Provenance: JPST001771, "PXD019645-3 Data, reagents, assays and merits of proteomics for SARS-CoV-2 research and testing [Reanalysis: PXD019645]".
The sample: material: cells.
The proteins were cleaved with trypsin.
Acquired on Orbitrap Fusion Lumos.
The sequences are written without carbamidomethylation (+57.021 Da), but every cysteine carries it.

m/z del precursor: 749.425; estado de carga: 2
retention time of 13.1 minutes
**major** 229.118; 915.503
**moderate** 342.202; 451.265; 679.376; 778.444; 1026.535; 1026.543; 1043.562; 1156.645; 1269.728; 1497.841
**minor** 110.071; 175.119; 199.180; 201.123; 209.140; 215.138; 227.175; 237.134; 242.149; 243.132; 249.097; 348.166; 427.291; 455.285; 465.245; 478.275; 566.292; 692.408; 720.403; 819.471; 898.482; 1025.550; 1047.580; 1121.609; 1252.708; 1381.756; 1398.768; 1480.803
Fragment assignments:
  110.071 imm H
  175.119 y1
  199.180 int IL-CO
  201.123 a2
  209.140 int HV-CO
  215.138 int EI-CO
  227.175 int IL
  229.118 b2
  237.134 int HV
  242.149 int LQ
  243.132 int EI
  342.202 b3
  427.291 a4
  451.265 y3
  455.285 b4
  465.245 int HVID
  478.275 int LQHV
  566.292 y4
  679.376 y5
  692.408 a6
  720.403 b6
  778.444 y6
  819.471 b7
  898.482 y7-NH3
  915.503 y7
  1025.550 y8-H2O
  1026.535 y8-NH3
  1043.562 y8
  1047.580 b9
  1156.645 y9
  1252.708 y10-NH3
  1269.728 y10
  1381.756 y11-NH3
  1398.768 y11
  1497.841 p
Plausible peptides:
1. VEILQHVIDYIR [very high, 99%]
Calculated mass: 1496.8351 Da
Intensity explained: 95%
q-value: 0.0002